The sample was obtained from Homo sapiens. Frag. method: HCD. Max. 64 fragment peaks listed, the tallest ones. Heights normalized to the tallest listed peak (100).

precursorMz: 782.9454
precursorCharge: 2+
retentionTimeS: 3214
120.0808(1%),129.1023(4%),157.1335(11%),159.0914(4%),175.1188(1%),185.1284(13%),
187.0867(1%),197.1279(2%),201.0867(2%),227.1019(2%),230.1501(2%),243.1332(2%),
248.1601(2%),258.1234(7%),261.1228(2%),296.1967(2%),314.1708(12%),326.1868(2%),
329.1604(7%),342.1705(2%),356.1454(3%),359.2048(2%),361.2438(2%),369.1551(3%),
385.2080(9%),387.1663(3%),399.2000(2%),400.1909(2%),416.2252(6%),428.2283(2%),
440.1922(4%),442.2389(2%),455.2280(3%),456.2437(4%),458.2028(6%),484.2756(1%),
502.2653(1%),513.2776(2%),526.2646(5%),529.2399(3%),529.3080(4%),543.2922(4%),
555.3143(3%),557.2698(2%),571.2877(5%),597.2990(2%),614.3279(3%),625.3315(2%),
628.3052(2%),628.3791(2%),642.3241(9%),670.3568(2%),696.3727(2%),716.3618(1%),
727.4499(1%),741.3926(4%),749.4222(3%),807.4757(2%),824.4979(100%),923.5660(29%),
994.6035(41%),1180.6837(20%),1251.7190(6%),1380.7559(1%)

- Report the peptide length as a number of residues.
  15 residues.

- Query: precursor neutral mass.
  The m/z less the proton mass (1.00728), all multiplied by 2, is 1563.876 Da.

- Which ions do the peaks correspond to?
  175.1188 [y1 +R], 359.2048 [y3 +PS], 416.2252 [y4 +G], 529.3080 [y5 +L], 628.3791 [y6 +V], 727.4499 [y7 +V], 824.4979 [y8 +P], 923.5660 [y9 +V], 994.6035 [y10 +A], 1180.6837 [y11 +W], 1251.7190 [y12 +A], 1380.7559 [y13 +E], 185.1284 [b2 +AL], 314.1708 [b3 +E], 385.2080 [b4 +A], 571.2877 [b5 +W], 642.3241 [b6 +A], 741.3926 [b7 +V], 399.2000 [y4-NH3], 807.4757 [y8-NH3], 157.1335 [a2], 543.2922 [a5], 614.3279 [a6], 197.1279 [internal VP], 201.0867 [internal EA], 243.1332 [internal LE], 258.1234 [internal AW], 296.1967 [internal VPV], 329.1604 [internal AWA], 369.1551 [internal EAW-H2O], 387.1663 [internal EAW], 428.2283 [internal AWAV], 458.2028 [internal EAWA], 159.0914 [immonium W]

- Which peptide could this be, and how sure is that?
  ALEAWAVPVVLGPSR, 99%

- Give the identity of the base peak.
  What appears at m/z 824.4979 is y8, namely the last 8 residues (PVVLGPSR), charge 1+.

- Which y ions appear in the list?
  y1, y3, y4, y5, y6, y7, y8, y9, y10, y11, y12 and y13.

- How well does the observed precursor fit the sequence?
  The mass error is -0.7 ppm, as the calculated m/z is 782.9459.